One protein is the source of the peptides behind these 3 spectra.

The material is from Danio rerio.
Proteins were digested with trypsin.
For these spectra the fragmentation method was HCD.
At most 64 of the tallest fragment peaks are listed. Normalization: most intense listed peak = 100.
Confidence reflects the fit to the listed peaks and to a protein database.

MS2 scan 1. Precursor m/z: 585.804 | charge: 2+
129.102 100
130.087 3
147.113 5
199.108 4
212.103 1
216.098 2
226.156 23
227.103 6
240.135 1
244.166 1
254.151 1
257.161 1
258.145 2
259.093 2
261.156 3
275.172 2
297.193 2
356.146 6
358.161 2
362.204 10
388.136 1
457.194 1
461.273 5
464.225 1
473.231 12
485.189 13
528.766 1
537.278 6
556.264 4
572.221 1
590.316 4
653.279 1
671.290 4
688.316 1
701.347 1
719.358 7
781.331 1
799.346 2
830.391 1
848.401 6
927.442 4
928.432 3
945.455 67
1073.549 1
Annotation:
y1+ 147.113
y2+ 275.172
y3+ 362.204
y4+ 461.273
y5+ 590.316
y6+ 719.358
y7+ 848.401
y8+ 945.455
y8++ 473.231
y9+ 1073.549
y9++ 537.278
b2+ 226.156
y1-H2O+ 129.102
y1-NH3+ 130.087
y2-H2O+ 257.161
y2-NH3+ 258.145
y6-H2O+ 701.347
y7-H2O+ 830.391
y8-H2O+ 927.442
y8-NH3+ 928.432
y8-H2O++ 464.225
y9-NH3++ 528.766
internal-PE-CO 199.108
internal-SQ 216.098
internal-PE 227.103
internal-EE 259.093
internal-PEE 356.146
internal-EEV 358.161
internal-EEE 388.136
internal-PEEE 485.189
internal-PEEEVS 671.290
Shortlist:
- PKPEEEVSQK	99%

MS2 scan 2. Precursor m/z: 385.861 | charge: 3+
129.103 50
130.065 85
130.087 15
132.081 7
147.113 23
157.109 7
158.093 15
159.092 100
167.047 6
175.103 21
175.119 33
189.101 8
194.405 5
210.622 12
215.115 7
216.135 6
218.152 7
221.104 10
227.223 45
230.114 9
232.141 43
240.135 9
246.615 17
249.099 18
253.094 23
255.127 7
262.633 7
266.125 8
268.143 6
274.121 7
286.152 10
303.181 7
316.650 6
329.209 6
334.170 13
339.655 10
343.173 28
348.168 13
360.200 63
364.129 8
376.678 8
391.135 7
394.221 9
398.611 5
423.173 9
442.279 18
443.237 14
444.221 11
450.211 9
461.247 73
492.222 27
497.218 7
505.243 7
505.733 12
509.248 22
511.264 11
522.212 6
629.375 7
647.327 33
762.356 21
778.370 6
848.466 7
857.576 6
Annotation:
y1+ 175.119
y2+ 232.141
y3+ 360.200
y4+ 461.247
y5+ 647.327
y6+ 762.356
y7++ 450.211
b3+ 394.221
b4+ 509.248
b4++ 255.127
b5++ 348.168
y1-H2O+ 157.109
y1-NH3+ 158.093
y2-NH3+ 215.115
y3-NH3+ 343.173
y4-H2O+ 443.237
y4-NH3+ 444.221
b2-NH3+ 240.135
b3-NH3++ 189.101
b4-NH3+ 492.222
b4-NH3++ 246.615
b5-NH3++ 339.655
b6-H2O+ 778.370
internal-TQ 230.114
internal-HD 253.094
internal-QH 266.125
imm W 159.092
Shortlist:
- KQHDWTQGR	99%

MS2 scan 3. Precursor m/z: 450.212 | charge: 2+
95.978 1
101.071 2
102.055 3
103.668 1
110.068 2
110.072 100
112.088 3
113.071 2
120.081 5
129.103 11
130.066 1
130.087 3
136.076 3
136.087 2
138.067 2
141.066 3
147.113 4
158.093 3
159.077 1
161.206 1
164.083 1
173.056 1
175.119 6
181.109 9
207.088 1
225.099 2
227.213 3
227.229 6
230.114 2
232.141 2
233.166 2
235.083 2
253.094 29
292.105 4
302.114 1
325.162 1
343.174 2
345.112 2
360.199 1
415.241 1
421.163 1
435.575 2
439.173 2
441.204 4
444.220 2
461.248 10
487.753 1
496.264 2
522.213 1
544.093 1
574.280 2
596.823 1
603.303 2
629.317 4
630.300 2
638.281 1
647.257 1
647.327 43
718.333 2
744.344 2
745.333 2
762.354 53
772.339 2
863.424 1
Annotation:
y1+ 175.119
y2+ 232.141
y3+ 360.199
y4+ 461.248
y5+ 647.327
y6+ 762.354
b2+ 253.094
b3+ 439.173
y1-NH3+ 158.093
y3-NH3+ 343.174
y4-NH3+ 444.220
y5-H2O+ 629.317
y5-NH3+ 630.300
y6-H2O+ 744.344
y6-NH3+ 745.333
b2-H2O+ 235.083
b3-H2O+ 421.163
b4-H2O+ 522.213
a2+ 225.099
precursor-H2O++ 441.204
internal-TQ 230.114
internal-DW 302.114
imm Q 101.071
imm H 110.072
imm R-NH3 112.088
Shortlist:
- HDWTQGR	99%

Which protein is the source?
Large ribosomal subunit protein uL22 (rpl17, Q7T1K0).

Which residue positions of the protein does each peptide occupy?
KQHDWTQGR (74-82), HDWTQGR (76-82), PKPEEEVSQK (158-167).

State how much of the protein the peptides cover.
Residue count: 19 covered of 184 total (10%).